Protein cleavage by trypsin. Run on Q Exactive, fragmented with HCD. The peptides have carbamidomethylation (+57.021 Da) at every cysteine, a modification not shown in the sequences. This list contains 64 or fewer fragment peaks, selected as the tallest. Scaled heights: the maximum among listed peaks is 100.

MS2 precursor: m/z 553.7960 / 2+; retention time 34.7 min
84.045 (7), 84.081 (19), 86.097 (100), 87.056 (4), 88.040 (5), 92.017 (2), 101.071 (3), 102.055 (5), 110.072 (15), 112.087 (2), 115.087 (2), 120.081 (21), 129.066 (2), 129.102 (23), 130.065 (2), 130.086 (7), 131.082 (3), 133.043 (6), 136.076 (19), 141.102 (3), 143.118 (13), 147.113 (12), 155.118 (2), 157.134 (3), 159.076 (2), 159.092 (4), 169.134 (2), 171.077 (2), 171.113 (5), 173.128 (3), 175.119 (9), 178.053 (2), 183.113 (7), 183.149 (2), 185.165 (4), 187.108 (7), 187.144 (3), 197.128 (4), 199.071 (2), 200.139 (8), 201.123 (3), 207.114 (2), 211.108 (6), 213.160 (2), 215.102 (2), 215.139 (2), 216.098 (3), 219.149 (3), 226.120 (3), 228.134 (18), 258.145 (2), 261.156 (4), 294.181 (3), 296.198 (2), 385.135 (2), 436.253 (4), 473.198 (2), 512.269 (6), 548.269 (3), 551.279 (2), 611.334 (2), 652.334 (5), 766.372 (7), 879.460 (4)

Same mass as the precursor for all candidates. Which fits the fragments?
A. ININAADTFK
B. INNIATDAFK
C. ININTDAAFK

ININTDAAFK, labeled C. Matches (b and y ions) = 6 for A, 5 for B and 8 for C.

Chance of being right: 99%
Fragment ions: 84.081 [immonium K-NH3], 86.097 [immonium L/I], 87.056 [immonium N], 88.040 [immonium D], 120.081 [immonium F], 129.102 [y(1)-H2O], 130.086 [y(1)-NH3], 147.113 [y(1)], 200.139 [a(2)], 211.108 [b(2)-NH3], 216.098 [int NT], 228.134 [b(2)], 294.181 [y(2)], 436.253 [y(4)], 551.279 [y(5)], 652.334 [y(6)], 766.372 [y(7)], 879.460 [y(8)]